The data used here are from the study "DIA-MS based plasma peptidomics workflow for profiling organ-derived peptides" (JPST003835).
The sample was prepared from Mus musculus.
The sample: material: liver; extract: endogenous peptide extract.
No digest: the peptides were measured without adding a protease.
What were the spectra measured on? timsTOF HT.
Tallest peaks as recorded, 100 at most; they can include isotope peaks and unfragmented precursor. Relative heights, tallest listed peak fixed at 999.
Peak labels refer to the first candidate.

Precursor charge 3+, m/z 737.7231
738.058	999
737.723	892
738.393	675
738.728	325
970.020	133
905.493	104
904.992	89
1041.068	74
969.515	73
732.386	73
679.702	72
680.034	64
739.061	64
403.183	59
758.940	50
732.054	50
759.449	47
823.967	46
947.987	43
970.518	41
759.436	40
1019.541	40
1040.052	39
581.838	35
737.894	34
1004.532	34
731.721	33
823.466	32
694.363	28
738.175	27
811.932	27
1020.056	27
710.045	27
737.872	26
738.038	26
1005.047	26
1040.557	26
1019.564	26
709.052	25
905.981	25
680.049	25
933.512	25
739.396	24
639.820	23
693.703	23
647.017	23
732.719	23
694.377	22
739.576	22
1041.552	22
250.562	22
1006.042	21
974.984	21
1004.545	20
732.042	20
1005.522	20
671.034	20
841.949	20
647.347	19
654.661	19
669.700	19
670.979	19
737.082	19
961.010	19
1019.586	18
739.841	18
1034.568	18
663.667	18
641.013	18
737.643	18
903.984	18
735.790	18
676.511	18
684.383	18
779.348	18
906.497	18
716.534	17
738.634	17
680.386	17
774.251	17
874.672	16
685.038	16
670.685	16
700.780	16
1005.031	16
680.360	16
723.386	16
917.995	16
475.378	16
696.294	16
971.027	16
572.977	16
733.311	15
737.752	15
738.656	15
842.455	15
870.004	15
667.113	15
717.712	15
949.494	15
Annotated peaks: 403.183 is b4; 581.838 is y10++; 639.820 is b11++; 679.702 is y17+++; 680.034 is y17+++ iso1; 731.721 is precursor-H2O+++; 732.042 is precursor-NH3+++; 732.054 is precursor-H2O+++ iso1; 732.386 is precursor-H2O+++ iso2; 732.719 is precursor-H2O+++ iso3; 737.723 is precursor+++; 758.940 is y13++; 759.436 is y13++ iso1; 823.466 is y14++; 823.967 is y14++ iso1; 904.992 is y15++; 905.493 is y15++ iso1; 947.987 is b16++; 961.010 is y16-NH3++; 969.515 is y16++; 970.020 is y16++ iso1; 970.518 is y16++ iso2; 971.027 is y16++ iso3; 1004.532 is b17++; 1005.031 is b17++ iso1; 1034.568 is y9; 1040.052 is b18++; 1040.557 is b18++ iso1
Proposed peptide: SSVEYEPKEKTFDKILIAN, probability 99%
PTMs: none
Formula: C100H159N23O33
Monoisotopic mass: 2210.1471 Da
Precursor mass error: +0.2 ppm
From protein: Propionyl-CoA carboxylase alpha chain, mitochondrial (Pcca, Q91ZA3)
Position in protein: 48-66
Organism: Mus musculus
Neutral mass: 2210.147 Da
Order taken from the database: P7-E9, F12-L16